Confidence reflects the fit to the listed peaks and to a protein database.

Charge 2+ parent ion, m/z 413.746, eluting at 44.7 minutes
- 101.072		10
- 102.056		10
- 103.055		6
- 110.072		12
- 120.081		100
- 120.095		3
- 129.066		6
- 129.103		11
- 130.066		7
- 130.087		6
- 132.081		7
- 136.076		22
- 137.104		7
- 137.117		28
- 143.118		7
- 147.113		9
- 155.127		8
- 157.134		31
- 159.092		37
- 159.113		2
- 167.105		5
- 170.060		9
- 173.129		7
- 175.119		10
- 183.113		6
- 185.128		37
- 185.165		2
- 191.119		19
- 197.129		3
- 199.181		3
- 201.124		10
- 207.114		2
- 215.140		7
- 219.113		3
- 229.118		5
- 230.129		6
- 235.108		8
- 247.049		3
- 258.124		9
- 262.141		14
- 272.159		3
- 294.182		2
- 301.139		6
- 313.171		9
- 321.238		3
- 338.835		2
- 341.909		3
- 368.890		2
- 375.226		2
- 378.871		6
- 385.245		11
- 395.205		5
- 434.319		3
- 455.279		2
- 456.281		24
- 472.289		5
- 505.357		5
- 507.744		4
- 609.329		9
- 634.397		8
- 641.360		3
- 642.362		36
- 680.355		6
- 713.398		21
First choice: IAWALSR[+10.0083]
Certainty: high
Other candidates: nothing close
Mods: a heavy SILAC label on R7
Theoretical neutral mass: 825.4736 Da
Intensity explained: 31%
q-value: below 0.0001
Neutral mass: 825.477 Da
Stretches of unproven order: none
Interpreted peaks:
  157.134 a(2)
  159.092 Imm-W
  185.128 b(2)
  272.159 y(2)
  313.171 y(5)-NH3^2
  385.245 y(3)
  456.281 y(4)
  642.362 b(6)
  713.398 y(6)

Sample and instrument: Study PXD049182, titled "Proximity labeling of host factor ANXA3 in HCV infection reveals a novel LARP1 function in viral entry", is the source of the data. The sample: organism: Homo sapiens; hepatitis C virus; strain: Huh7.5; material: cell lysate streptavidin pull-down; extract: biotinylated proteins, streptavidin enrichment, in-gel trypsin digest. The digesting enzyme was trypsin. Fragmentation was carried out by HCD, with Q Exactive as the instrument.